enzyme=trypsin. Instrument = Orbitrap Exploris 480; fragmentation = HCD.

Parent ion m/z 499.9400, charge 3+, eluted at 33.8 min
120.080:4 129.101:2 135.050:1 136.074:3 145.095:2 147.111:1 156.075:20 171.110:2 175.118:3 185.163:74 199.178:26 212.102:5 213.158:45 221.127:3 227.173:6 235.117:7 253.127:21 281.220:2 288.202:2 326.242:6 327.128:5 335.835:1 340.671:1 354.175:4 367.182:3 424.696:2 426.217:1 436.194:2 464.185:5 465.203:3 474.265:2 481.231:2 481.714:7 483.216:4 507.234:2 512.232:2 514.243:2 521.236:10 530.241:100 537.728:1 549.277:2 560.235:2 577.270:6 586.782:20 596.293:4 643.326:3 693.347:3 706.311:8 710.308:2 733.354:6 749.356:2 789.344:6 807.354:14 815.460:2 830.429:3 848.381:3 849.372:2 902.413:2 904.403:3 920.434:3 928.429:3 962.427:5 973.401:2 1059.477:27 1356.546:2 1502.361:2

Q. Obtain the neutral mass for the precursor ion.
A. 1496.798 Da, found by subtracting 1.00728 from the m/z and multiplying the difference by 3.

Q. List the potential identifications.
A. IVILPNDHLETPH
Probability correct: 99%

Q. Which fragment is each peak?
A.
156.075 → y1
185.163 → a2
199.178 → internal IL-CO
212.102 → internal PN
213.158 → b2
227.173 → internal IL
235.117 → y2-H2O
253.127 → y2
326.242 → b3
327.128 → internal PND
354.175 → y3
367.182 → y6++
424.696 → y7++
464.185 → internal PNDH
465.203 → y4-H2O
481.714 → y8++
483.216 → y4
521.236 → y9-H2O++
530.241 → y9++
577.270 → internal PNDHL
586.782 → y10++
596.293 → y5
643.326 → y11++
706.311 → internal PNDHLE
733.354 → y6
848.381 → y7
962.427 → y8
1059.477 → y9

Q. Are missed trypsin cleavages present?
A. Zero missed sites.

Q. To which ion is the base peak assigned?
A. The signal at m/z 530.241 is annotated y9++: the last 9 residues (PNDHLETPH), charge 2+.

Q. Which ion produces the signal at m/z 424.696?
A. The peak at m/z 424.696 comes from y7++, that is, the last 7 residues (DHLETPH), charge 2+.